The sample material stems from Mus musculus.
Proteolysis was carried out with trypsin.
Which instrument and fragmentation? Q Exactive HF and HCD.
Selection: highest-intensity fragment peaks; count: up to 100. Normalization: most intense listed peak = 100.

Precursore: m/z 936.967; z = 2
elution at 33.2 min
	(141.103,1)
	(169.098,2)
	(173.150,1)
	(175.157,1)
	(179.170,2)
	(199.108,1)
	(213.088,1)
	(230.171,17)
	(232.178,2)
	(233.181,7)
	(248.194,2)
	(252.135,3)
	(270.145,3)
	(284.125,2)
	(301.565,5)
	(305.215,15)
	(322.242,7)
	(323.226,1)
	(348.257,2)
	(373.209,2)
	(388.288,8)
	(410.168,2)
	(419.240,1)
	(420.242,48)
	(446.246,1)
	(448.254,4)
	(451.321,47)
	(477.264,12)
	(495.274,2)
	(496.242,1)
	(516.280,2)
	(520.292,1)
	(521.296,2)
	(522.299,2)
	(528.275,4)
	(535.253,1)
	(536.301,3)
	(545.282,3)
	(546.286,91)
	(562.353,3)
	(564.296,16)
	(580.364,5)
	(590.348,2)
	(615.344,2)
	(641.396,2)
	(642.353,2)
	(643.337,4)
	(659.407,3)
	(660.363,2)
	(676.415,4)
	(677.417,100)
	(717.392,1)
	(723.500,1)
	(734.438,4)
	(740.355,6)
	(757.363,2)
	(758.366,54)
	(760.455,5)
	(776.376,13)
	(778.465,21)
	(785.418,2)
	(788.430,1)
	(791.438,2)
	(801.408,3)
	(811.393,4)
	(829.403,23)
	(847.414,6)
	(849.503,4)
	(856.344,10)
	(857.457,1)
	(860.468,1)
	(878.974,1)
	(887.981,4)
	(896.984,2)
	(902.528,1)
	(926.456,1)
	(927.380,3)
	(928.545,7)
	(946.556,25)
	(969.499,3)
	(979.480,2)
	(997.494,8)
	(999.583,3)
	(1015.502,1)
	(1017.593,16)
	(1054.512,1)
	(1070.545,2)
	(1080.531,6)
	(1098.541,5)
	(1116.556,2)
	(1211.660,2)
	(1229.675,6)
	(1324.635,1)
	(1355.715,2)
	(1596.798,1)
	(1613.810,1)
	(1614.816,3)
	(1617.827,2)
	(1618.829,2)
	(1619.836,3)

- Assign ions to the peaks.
  451.321  y1 +K(+304.21)
580.364  y2 +E
677.417  y3 +P
778.465  y4 +T
849.503  y5 +A
946.556  y6 +P
1017.593  y7 +A
1229.675  y9 +PD
615.344  y9^2+
420.242  b1 +(+304.21)-D
477.264  b2 +G
856.344  b5 +S(+79.97)PD
927.380  b6 +A
562.353  y2-H2O
659.407  y3-H2O
760.455  y4-H2O
928.545  y6-H2O
999.583  y7-H2O
1211.660  y9-H2O
1355.715  y11-H3PO4
546.286  b3-H3PO4
643.337  b4-H3PO4
758.366  b5-H3PO4
829.403  b6-H3PO4
926.456  b7-H3PO4
997.494  b8-H3PO4
1098.541  b9-H3PO4
1324.635  b11-H3PO4
887.981  precursor-H3PO4^2+
141.103  internal AP-CO
169.098  internal AP
199.108  internal TP
213.088  internal PD
252.135  internal PAT-H2O
270.145  internal PAT
284.125  internal PDA
496.242  internal PATPE
305.215  intact tag

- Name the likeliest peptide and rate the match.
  {"(+304.21)-DGS(+79.97)PDAPATPEK(+304.21)": "99%"}